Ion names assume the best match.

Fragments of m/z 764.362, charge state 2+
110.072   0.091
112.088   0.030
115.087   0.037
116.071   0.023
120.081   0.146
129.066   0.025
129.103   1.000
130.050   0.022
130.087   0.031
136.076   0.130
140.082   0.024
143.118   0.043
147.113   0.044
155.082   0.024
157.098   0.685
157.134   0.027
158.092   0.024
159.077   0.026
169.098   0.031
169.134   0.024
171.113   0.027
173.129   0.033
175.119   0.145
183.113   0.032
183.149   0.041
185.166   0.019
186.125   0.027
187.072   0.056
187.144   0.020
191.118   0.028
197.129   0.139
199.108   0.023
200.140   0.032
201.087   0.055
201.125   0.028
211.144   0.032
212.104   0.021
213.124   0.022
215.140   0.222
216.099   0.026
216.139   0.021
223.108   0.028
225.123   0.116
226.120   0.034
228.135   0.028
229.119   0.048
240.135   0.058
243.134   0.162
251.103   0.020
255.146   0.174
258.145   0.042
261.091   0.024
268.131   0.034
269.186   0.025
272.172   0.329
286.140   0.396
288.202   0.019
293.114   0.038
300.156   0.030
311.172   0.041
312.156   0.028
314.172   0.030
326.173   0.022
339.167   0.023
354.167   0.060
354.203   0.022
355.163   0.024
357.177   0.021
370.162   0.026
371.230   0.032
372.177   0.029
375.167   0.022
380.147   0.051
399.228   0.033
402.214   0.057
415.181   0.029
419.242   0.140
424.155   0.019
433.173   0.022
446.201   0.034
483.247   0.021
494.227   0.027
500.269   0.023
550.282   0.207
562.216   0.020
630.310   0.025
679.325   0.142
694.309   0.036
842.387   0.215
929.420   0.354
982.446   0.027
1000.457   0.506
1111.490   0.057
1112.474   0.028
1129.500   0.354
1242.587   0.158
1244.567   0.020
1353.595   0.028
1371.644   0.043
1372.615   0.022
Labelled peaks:
- a2, 129.103
- b2, 157.098
- y8, 1000.457
- b3, 286.140
- y9, 1129.500
- y7, 929.420
- y2, 272.172
- internal-EL-CO, 215.140
- y6, 842.387
- y4, 550.282
- y2-NH3, 255.146
- internal-EL, 243.134
- y10, 1242.587
- imm F, 120.081
- y1, 175.119
- y5, 679.325
- y3, 419.242
- imm Y, 136.076
- internal-EL-H2O, 225.123
- internal-ELE-H2O, 354.167
- y9-H2O, 1111.490
- y3-NH3, 402.214
- internal-EA, 201.087
- internal-SYE, 380.147
- internal-VE, 229.119
- a3, 258.145
- internal-YE, 293.114
- b3-H2O, 268.131
- b4, 399.228
- a4, 371.230
- internal-LEA, 314.172
- imm R-NH3, 112.088
- internal-ELE, 372.177
- internal-VE-CO, 201.125
- b12, 1353.595
- y9-NH3, 1112.474
- internal-SY-CO, 223.108
- y8-H2O, 982.446
- internal-AS, 159.077
- internal-EM, 261.091
- y1-NH3, 158.092
- internal-SY, 251.103
- internal-YEM, 424.155
Proposed sequence: GVELEASYEMFPR (0.99)
Matched intensity: 78%
Backbone bonds with an ion: 11 of 12
Observed mass: 1526.709 Da
Order taken from the database: G1-V2

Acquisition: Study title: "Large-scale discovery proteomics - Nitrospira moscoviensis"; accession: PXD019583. Sample from Nitrospira moscoviensis. Protease for the digest: trypsin. Instrument = Q Exactive.